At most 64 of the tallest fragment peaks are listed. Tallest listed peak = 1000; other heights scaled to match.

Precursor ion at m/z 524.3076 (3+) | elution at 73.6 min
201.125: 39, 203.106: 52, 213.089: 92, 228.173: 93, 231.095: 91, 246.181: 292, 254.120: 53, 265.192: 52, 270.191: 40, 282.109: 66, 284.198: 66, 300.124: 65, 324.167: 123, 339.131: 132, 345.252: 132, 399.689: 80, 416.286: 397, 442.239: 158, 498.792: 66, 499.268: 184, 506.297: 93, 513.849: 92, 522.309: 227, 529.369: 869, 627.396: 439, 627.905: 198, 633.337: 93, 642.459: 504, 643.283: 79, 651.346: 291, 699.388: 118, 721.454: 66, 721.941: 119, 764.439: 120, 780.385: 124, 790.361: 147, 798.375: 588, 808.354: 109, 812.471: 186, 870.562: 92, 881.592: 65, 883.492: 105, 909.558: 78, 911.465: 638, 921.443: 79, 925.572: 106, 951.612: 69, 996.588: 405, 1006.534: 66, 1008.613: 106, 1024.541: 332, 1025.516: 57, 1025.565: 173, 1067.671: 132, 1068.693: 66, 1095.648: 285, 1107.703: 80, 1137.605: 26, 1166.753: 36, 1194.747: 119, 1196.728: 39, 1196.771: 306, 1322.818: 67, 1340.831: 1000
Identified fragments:
246.181	y2 +VK
345.252	y3 +V
416.286	y4 +A
529.369	y5 +L
265.192	y5^2
642.459	y6 +L
870.562	y8 +DL
1196.771	y11 +GLR
627.396	y12^2 +G
1340.831	y13 +S
721.454	y14^2 +T
231.095	b2 +ET
1322.818	y13-H2O
213.089	b2-H2O
300.124	b3-H2O
798.375	b8-H2O
399.689	b8-H2O^2
911.465	b9-H2O
1024.541	b10-H2O
1025.516	b10-NH3
1137.605	b11-H2O
203.106	a2
270.191	internal LR
284.198	internal LAV
442.239	internal GLRD
Ranked matches:
  ETSGGLRDLLLAVVK, probability 99%
PTMs: none
Monoisotopic mass: 1569.9090 Da
Mass error: -5.1 ppm
Explained intensity: 58%
Bonds covered: 10 of 14
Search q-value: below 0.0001
Precursor neutral mass: 1569.901 Da
Order not fixed by the main ion series: G5-R7, D8-L9, V14-K15

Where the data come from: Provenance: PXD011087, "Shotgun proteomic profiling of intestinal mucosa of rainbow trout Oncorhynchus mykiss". The sample was taken from Oncorhynchus mykiss. Rainbow trout were bath-exposed to Yersinia ruckeri biotype 1 (CSF007-82) or biotype 2 (A7959-11), or mock-exposed to sterile broth, and the posterior intestinal mucosa was sampled to profile proteome changes. Pools of three fish form three biological replicates per group; these runs are the information-dependent acquisition runs at 3 days post exposure. The sample: material: posterior intestinal mucosa; treatment: mock exposure (sterile tryptic soya broth); time: 3 days post exposure; extract: FASP tryptic digest. Digested with trypsin. Which instrument? TripleTOF 5600.